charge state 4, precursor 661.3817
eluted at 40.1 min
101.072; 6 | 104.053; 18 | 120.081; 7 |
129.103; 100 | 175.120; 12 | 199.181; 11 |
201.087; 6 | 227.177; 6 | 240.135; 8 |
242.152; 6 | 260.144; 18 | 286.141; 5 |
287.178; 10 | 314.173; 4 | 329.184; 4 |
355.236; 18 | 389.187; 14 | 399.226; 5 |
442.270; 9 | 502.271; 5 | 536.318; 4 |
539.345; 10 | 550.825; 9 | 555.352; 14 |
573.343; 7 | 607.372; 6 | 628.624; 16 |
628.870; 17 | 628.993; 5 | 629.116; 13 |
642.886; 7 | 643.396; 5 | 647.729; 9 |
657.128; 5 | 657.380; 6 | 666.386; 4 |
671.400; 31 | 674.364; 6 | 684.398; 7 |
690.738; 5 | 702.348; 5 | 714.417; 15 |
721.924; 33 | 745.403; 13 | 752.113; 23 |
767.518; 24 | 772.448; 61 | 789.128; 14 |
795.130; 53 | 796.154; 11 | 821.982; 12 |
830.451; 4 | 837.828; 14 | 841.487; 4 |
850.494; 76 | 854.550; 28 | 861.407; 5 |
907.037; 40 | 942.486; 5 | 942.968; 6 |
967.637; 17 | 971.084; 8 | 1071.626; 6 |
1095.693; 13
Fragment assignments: y1 +R at 175.120, y4 +RLE at 573.343, y4^2 at 287.178, y9^2 at 550.825, y10^2 +L at 607.372, y11^2 +A at 642.886, y12^2 +G at 671.400, y13^2 +T at 721.924, y14^2 +T at 772.448, y15^2 +V at 821.982, y16^2 +G at 850.494, y17^2 +L at 907.037, y18^2 +K at 971.084, y18^3 at 647.729, y19^3 +E at 690.738, y20^3 +A at 714.417, y21^3 +L at 752.113, y22^3 +E at 795.130, y23^3 +K at 837.828, y23^4 at 628.624, b2 +MK at 260.144, b3 +E at 389.187, b4 +L at 502.271, b6 +AE at 702.348, b7 +K at 830.451, y16-18^2 at 841.487, parent-17^4 at 657.128, int AE at 201.087, int GAL at 242.152, int ELA at 314.173, int AEK at 329.184, int KELA at 442.270, imm M at 104.053, y23^4 13C at 628.870, y23^4 13C2 at 629.116, parent-17^4 13C at 657.380
Rank 1: MKELAEKLGVTTGALTVLVDRLER 99%
PTMs: none | Theoretical neutral mass: 2641.4837 Da | Matched intensity: 62% | Bond coverage: 17 of 23 | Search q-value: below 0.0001 | Taxon: Nitratidesulfovibrio vulgaris
Looks chimeric with: LIQISPILIVGR, charge 2, m/z 661.44; its peaks: b2 at 227.177, b3 at 355.236, b5 at 555.352, y7 at 767.518, y8 at 854.550, y9 at 967.637, y10 at 1095.693

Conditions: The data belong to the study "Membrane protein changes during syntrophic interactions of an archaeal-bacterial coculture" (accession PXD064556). Species in the dataset: Nitratidesulfovibrio vulgaris str. Hildenborough and Methanococcus maripaludis S2. Experimental condition: material: whole cells; medium: CCMA medium, anaerobic, 37 °C; time: stationary phase. The proteins had been digested by trypsin. These are HCD spectra acquired on Orbitrap Exploris 480.